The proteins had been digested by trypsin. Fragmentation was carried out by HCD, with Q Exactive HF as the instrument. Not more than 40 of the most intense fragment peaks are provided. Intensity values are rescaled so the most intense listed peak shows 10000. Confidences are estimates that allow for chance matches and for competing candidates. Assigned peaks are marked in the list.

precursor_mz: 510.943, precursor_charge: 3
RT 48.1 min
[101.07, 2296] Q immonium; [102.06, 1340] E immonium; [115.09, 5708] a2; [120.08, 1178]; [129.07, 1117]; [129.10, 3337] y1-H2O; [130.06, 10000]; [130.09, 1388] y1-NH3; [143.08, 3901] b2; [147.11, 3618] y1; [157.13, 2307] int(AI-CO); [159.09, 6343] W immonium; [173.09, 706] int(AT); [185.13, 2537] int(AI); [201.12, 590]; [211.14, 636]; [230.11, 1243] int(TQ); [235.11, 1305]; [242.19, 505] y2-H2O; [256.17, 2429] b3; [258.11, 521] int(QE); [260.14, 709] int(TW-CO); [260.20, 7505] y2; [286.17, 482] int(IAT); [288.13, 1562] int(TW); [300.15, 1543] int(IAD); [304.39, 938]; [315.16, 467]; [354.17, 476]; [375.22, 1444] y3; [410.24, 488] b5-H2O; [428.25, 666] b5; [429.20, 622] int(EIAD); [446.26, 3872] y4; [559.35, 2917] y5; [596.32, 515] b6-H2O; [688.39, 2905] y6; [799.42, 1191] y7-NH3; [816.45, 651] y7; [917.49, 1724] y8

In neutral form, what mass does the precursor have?
A neutral mass of 1529.807 Da follows from (m/z − 1.00728) × 3.

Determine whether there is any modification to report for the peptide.
No, none to report.

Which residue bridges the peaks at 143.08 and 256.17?
That is a gap of 113.09, so it matches leucine or isoleucine (L/I) (residue mass 113.08).

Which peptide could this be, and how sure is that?
- AAIATWTQEIADLK, probability 99%